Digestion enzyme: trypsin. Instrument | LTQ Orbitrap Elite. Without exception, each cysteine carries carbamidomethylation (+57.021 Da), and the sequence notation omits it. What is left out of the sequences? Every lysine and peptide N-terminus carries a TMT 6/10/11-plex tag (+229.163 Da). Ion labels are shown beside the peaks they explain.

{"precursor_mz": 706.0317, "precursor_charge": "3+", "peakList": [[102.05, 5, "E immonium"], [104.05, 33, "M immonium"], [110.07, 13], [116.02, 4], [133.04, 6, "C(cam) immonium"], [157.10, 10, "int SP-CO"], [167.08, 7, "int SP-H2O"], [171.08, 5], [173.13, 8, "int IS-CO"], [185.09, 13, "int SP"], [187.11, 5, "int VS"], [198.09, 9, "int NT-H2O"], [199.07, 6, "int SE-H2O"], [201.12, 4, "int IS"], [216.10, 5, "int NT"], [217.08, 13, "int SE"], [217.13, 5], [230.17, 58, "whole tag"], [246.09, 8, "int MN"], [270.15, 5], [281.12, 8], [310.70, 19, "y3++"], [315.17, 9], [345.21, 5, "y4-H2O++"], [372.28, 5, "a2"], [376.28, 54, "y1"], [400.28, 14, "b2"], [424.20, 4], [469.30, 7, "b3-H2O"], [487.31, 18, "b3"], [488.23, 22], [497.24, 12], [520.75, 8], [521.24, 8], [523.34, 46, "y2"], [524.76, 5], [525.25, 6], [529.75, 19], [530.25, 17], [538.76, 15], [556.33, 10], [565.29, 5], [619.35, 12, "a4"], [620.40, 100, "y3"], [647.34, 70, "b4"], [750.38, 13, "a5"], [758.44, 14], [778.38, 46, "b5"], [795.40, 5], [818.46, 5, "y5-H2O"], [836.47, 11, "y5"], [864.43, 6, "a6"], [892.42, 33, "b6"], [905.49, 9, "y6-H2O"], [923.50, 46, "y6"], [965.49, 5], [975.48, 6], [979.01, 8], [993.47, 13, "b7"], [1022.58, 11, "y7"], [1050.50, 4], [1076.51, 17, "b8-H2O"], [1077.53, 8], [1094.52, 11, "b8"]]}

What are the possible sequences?
GISCMNTTVSESPFK, probability 99%

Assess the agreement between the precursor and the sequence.
theoretical_mz=706.0321; error=-0.6 ppm.

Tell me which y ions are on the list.
y1, y2, y3, y5, y6 and y7.

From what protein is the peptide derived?
inorganic diphosphatase (Ppa1, Q499R7), residues 281 to 295.